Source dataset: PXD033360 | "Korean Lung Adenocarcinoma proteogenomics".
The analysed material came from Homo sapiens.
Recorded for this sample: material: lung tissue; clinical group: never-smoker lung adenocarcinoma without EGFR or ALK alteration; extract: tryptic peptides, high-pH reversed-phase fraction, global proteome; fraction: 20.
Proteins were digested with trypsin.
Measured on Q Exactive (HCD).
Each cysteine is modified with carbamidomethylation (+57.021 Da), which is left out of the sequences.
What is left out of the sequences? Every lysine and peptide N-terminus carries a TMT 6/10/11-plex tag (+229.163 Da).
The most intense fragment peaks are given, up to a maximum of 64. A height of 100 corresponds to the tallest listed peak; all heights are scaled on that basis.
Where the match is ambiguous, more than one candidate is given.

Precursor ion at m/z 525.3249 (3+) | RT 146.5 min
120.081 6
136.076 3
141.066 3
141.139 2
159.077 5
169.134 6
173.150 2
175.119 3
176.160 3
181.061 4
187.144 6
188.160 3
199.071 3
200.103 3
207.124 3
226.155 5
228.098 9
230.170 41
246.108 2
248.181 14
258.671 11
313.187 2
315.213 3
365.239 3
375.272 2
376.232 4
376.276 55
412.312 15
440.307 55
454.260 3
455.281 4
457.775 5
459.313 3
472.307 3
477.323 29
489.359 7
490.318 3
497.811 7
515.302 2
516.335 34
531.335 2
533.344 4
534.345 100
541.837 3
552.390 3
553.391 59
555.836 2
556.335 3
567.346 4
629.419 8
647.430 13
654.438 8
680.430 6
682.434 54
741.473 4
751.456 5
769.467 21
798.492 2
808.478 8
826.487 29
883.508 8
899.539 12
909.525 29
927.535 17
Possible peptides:
* PLLESGTLGTK	0.99
Modified residues: only the fixed ones
Formula: C65[13C]8H126N14[15N]2O21
Calculated monoisotopic mass: 1572.9493 Da
Mass error: +2.3 ppm
Explained intensity: 81%
Bond coverage: 9 of 10
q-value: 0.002
Source protein: Ubiquitin-like modifier-activating enzyme 1 (UBA1, P22314)
Position in protein: 594-604
Species: Homo sapiens
Measured neutral mass: 1572.953 Da
Order not shown by the fragments: P1-L2
What each peak is: y1 376.276; y2 477.323; y3 534.345; y4 647.430; b2 440.307; b3 553.391; b4 682.434; b5 769.467; b6 826.487; b7 927.535; y2-H2O 459.313; y3-H2O 516.335; y3-H2O^2 258.671; y4-H2O 629.419; y4-H2O^2 315.213; b5-H2O 751.456; b6-H2O 808.478; b7-H2O 909.525; a2 412.312; a4 654.438; a5 741.473; a6 798.492; a7 899.539; internal GT-H2O 141.066; internal GT 159.077; internal SGT-H2O 228.098; internal SGT 246.108; cleaved tag 230.170